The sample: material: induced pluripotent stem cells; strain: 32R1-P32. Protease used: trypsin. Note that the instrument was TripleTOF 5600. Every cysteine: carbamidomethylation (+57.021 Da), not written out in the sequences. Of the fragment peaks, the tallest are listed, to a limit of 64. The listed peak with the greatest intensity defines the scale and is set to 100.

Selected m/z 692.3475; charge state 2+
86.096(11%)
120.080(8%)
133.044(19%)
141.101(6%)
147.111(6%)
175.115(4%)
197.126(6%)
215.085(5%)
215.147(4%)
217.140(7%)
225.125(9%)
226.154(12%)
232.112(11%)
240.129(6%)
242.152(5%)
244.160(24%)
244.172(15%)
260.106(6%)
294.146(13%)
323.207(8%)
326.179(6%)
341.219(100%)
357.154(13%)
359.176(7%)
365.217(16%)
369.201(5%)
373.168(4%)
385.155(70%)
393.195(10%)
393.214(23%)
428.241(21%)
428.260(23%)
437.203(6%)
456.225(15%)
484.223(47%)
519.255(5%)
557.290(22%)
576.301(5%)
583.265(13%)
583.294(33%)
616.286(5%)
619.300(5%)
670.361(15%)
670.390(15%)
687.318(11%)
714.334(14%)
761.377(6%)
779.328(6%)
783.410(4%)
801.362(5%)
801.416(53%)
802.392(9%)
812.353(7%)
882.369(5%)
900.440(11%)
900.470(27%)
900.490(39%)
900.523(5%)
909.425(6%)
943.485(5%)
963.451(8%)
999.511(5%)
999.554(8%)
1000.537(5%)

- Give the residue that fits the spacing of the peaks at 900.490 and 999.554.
  The two peaks differ by 99.064; this matches valine (V), residue mass 99.068.

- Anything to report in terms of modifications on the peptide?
  Yep: cyclisation to pyroglutamate on the N-terminus.

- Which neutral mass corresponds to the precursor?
  By the relation M = (m/z − 1.00728) × 2, M is 1382.680 Da.

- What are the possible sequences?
  [Gln->pyro-Glu]-QICVVMLESPPK
Estimated probability: 99%
Alternative assignments: nothing close

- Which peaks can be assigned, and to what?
  y3 (341.22); b3 (385.16); y7 (801.42); b4 (484.22); y8 (900.49); b5 (583.29); y5 (557.29); immonium C(cam) (133.04); a4 (456.23); y6 (670.39); b6 (714.33); a3 (357.15); y2-H2O (226.15); immonium L/I (86.10); internal CV-CO (232.11); b2 (225.13); y3-H2O (323.21); y9 (999.55); internal CVV (359.18); a2 (197.13); y1 (147.11); internal CV (260.11); y7-H2O (783.41)

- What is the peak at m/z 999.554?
  Peak m/z 999.554 -> y9: the last 9 residues (VVMLESPPK), charge 1+.

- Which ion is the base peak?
  The annotation at m/z 341.219 is y3, which stands for the last 3 residues (PPK), charge 1+.